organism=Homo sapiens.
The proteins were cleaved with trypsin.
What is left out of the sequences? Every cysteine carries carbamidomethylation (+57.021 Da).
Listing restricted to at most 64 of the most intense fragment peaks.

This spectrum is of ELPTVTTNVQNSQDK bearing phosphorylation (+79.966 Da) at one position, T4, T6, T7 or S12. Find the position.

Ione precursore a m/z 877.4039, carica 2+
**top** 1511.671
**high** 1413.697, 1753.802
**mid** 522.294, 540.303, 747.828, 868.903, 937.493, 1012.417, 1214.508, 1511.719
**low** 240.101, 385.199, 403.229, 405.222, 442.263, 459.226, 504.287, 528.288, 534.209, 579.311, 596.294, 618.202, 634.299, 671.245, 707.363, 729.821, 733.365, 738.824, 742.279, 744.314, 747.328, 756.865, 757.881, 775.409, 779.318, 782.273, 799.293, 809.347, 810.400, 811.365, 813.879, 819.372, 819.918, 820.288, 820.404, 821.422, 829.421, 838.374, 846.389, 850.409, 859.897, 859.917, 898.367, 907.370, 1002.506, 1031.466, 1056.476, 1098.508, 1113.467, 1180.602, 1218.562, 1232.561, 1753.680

What is seen for y6+ at 799.293, y7+ at 898.367 and y8+ at 1012.417 fits S12 and does not fit T7. Looking at y6+ at 799.293, y8+ at 1012.417 and y9+ at 1113.467, the match is with S12, not with T6. The signal assigned to b5+ at 540.303, y8+ at 1012.417 and y10+ at 1214.508 is compatible with S12 and not with T4. The modified site is S12, giving ELPTVTTNVQNS(ph)QDK.

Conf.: firm, 99%
Assigned peaks: {"1511.671": "y13+", "1753.802": "p+", "1413.697": "y13-H3PO4+", "1214.508": "y10+", "522.294": "b5-H2O+", "868.903": "p-NH3++", "937.493": "b9-H2O+", "747.828": "y13-NH3++", "540.303": "b5+", "1012.417": "y8+", "799.293": "y6+", "747.328": "y13-H2O++", "1113.467": "y9+", "782.273": "y6-NH3+", "459.226": "y4-H3PO4+", "707.363": "y13-H3PO4++", "1180.602": "b11-NH3+", "898.367": "y7+", "671.245": "y5+"}